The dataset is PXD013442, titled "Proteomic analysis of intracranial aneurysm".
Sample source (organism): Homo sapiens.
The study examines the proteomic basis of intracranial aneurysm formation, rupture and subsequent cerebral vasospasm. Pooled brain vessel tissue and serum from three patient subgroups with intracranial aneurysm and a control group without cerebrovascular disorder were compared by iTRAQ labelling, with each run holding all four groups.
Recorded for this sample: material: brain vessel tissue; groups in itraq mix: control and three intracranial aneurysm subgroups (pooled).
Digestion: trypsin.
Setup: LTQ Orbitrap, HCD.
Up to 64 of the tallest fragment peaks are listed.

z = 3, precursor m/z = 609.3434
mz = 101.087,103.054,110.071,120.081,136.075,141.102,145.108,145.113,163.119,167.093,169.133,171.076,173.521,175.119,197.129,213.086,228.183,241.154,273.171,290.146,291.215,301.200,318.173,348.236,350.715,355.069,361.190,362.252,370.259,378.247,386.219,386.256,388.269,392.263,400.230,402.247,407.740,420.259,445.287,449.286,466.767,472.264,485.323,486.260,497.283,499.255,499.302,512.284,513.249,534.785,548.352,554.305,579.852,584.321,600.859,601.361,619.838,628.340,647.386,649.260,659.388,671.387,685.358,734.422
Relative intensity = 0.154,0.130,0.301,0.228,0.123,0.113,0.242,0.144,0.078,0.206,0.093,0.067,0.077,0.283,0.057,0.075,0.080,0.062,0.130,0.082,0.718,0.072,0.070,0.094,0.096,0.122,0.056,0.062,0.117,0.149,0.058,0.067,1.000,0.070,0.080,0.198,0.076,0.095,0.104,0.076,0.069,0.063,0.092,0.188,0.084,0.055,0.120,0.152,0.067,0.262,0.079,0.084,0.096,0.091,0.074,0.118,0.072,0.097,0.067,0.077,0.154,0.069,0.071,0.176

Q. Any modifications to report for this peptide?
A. Yes, report an iTRAQ 4-plex tag on the N-terminus and an iTRAQ 4-plex tag on K14.

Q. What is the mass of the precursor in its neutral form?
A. It comes to 1825.008 Da, via (m/z − 1.00728) × 3.

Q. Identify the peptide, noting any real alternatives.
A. [iTRAQ4plex]-MLREPAEPVAAEPK[iTRAQ4plex]
Reliability: 99%
Runners-up: none

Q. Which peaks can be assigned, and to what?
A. 273.171 = b3 2+, 291.215 = y1, 370.259 = y2-H2O, 386.219 = b5 2+, 388.269 = y2, 486.260 = b7 2+, 499.302 = y3-H2O, 534.785 = b8 2+, 584.321 = b9 2+, 619.838 = b10 2+, 659.388 = y5

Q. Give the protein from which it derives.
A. PDZ and LIM domain protein 4 (PDLIM4, P50479), residues 193 to 206.

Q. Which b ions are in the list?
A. b3, b5, b7, b8, b9 and b10.

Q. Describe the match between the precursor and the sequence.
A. The mass error is +4.0 ppm, as the calculated m/z is 609.3410.